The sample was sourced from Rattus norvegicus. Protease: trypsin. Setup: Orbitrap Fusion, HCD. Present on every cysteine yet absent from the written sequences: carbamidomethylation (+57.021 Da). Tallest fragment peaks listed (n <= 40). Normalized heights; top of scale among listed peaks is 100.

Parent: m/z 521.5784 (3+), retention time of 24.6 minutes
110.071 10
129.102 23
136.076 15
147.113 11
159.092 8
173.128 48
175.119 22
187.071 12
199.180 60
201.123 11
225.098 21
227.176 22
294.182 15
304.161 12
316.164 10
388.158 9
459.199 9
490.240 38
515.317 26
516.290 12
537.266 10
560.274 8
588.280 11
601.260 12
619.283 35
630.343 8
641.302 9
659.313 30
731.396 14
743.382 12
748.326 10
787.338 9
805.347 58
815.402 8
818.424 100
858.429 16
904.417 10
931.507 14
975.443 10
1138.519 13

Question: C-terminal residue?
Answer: Residue: arginine (R).

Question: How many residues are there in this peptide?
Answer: Residue count: 13.

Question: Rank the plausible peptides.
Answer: TVSHYAVGEEWER, probability 99%

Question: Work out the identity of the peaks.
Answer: 110.071 -> imm. H, 136.076 -> imm. Y, 159.092 -> imm. W, 173.128 -> a2, 175.119 -> y1, 187.071 -> int(GE), 201.123 -> b2, 225.098 -> int(SH), 304.161 -> y2, 388.158 -> int(SHY), 459.199 -> int(SHYA), 490.240 -> y3, 588.280 -> b5, 619.283 -> y4, 641.302 -> b6-H2O, 659.313 -> b6, 748.326 -> y5, 787.338 -> y6-H2O, 805.347 -> y6, 815.402 -> b8, 904.417 -> y7, 975.443 -> y8, 1138.519 -> y9

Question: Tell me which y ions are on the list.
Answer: y1, y2, y3, y4, y5, y6, y7, y8 and y9.

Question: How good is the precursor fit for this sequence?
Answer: The theoretical value, m/z 521.5793, yields a relative error of -1.8 ppm.